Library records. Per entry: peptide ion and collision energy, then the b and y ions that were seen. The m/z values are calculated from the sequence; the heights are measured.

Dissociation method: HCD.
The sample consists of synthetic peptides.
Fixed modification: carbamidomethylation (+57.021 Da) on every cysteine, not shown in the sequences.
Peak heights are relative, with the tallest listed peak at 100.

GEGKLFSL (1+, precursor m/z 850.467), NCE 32
(187.07 12) b2
(219.13 4) y2
(244.09 5) b3
(366.20 1) y3
(372.19 27) b4
(479.29 2) y4
(485.27 100) b5
(607.38 5) y5
(632.34 54) b6
(664.40 12) y6
(719.37 19) b7

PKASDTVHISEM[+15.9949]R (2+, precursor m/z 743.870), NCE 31
(175.12 31) y1
(226.15 92) b2
(297.19 62) b3
(322.15 23) y2
(384.22 15) b4
(451.20 15) y3
(499.25 38) b5
(538.23 62) y4
(595.78 23) y10^2
(600.30 15) b6
(631.30 77) y11^2
(651.31 31) y5
(695.34 69) y12^2
(699.37 62) b7
(788.37 85) y6
(836.43 31) b8
(887.44 15) y7
(949.51 38) b9
(988.49 46) y8
(1103.52 15) y9
(1165.58 23) b11
(1190.55 54) y10
(1261.58 100) y11

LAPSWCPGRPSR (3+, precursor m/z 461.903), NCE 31
(175.12 3) y1
(185.13 8) b2
(335.19 6) y6^2
(359.20 4) y3
(415.21 12) y7^2
(508.25 39) y8^2
(551.76 100) y9^2
(600.29 81) y10^2
(635.81 6) y11^2
(669.38 3) y6
(812.38 2) b7

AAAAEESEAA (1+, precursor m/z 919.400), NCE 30
(143.08 25) b2
(214.12 87) b3
(285.16 77) b4
(414.20 100) b5
(543.24 56) b6
(630.27 53) b7
(759.32 27) b8

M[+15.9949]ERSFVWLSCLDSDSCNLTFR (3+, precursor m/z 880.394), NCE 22
(175.12 17) y1
(322.19 28) y2
(423.24 51) y3
(433.19 5) b3
(476.72 30) b7^2
(533.26 60) b8^2
(536.32 10) y4
(550.25 6) y9^2
(576.78 26) b9^2
(650.36 16) y5
(656.79 13) b10^2
(664.30 8) y11^2
(667.29 6) b5
(713.34 8) b11^2
(744.32 17) y12^2
(766.36 57) b6
(770.85 15) b12^2
(787.83 17) y13^2
(810.39 17) y6
(814.37 14) b13^2
(897.42 38) y7
(915.40 10) b15^2
(937.41 14) y15^2
(952.43 59) b7
(995.41 5) b16^2
(1012.45 35) y8
(1065.52 62) b8
(1099.48 53) y9
(1108.97 19) b18^2
(1152.55 27) b9
(1214.51 100) y10
(1312.58 14) b10
(1327.59 31) y11
(1425.67 8) b11
(1540.69 5) b12
(1574.66 23) y13

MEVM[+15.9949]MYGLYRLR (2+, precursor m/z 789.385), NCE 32
(175.12 70) y1
(261.09 100) b2
(288.20 17) y2
(360.16 30) b3
(507.19 19) b4
(536.29 16) y8^2
(659.34 25) y10^2
(777.47 41) y6
(940.54 32) y7
(1071.58 20) y8